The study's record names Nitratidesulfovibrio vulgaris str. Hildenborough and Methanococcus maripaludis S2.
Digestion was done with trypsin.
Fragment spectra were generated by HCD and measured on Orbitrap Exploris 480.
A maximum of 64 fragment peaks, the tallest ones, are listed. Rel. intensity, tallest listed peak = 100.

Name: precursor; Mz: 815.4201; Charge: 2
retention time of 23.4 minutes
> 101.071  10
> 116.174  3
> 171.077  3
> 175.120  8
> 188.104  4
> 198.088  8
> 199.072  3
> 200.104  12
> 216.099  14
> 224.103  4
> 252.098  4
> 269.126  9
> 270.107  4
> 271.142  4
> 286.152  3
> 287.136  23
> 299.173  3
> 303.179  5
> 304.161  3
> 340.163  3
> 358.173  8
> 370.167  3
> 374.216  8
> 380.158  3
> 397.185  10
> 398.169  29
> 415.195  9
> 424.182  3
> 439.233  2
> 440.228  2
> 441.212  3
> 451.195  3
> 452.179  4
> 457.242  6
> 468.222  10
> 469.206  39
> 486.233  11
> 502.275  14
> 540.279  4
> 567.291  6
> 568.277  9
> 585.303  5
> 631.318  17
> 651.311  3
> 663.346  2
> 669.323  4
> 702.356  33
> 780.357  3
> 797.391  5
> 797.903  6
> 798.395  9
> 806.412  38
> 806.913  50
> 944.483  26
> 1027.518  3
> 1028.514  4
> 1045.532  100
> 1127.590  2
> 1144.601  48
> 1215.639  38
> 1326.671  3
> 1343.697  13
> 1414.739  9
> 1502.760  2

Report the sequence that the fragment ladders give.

A neutral mass of 1628.826 Da follows from the precursor at m/z 815.4201 with charge 2+.

y ions in order from the C-terminus, measured from water plus a proton (19.018):
y1 175.120: +156.102 = R
y2 303.179: +128.059 = Q
y3 374.216: +71.037 = A
y4 502.275: +128.059 = Q
y5 631.318: +129.043 = E
y6 702.356: +71.038 = A
y8 944.483: +242.127 = a gap consistent with E + L/I, or K + N
y9 1045.532: +101.049 = T
y10 1144.601: +99.069 = V
y11 1215.639: +71.038 = A
y12 1343.697: +128.058 = Q
y13 1414.739: +71.042 = A
The whole peptide (MH+) lies 215.09 above the last y ion, matching a gap consistent with N + T, or Q + S

b series, N-terminal residue first, counted from a proton (1.007):
b2 216.099: +215.092 = a gap consistent with N + T, or Q + S
b3 287.136: +71.037 = A
b4 415.195: +128.059 = Q
b5 486.233: +71.038 = A
b6 585.303: +99.070 = V

Together the steps give [gap 215.092]AQAVT[gap 242.127]AEQAQR, with each open stretch written as its mass.

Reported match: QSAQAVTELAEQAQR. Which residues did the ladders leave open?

215.092: QS, 215.091 by calculation
242.127: EL, 242.127 by calculation
Total: 1628.812 Da calculated, 1628.826 Da from the precursor.

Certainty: very strong, 99%
Matched peaks: y1 = 175.120, y2 = 303.179, y3 = 374.216, y4 = 502.275, y5 = 631.318, y6 = 702.356, y8 = 944.483, y9 = 1045.532, y10 = 1144.601, y11 = 1215.639, y12 = 1343.697, y13 = 1414.739, b2 = 216.099, b3 = 287.136, b4 = 415.195, b5 = 486.233, b6 = 585.303, y2-NH3 = 286.152, y9-H2O = 1027.518, y9-NH3 = 1028.514, y12-NH3 = 1326.671, y12-H2O²⁺ = 663.346, b2-H2O = 198.088, b2-NH3 = 199.072, b3-H2O = 269.126, b3-NH3 = 270.107, b4-H2O = 397.185, b4-NH3 = 398.169, b5-H2O = 468.222, b5-NH3 = 469.206, b6-H2O = 567.291, b6-NH3 = 568.277, b7-NH3 = 669.323, a1 = 101.071, a2 = 188.104, precursor-H2O²⁺ = 806.412, int. AQ = 200.104, int. AQA = 271.142, int. QAV = 299.173, int. SAQA = 358.173, precursor-H2O²⁺ 13C = 806.913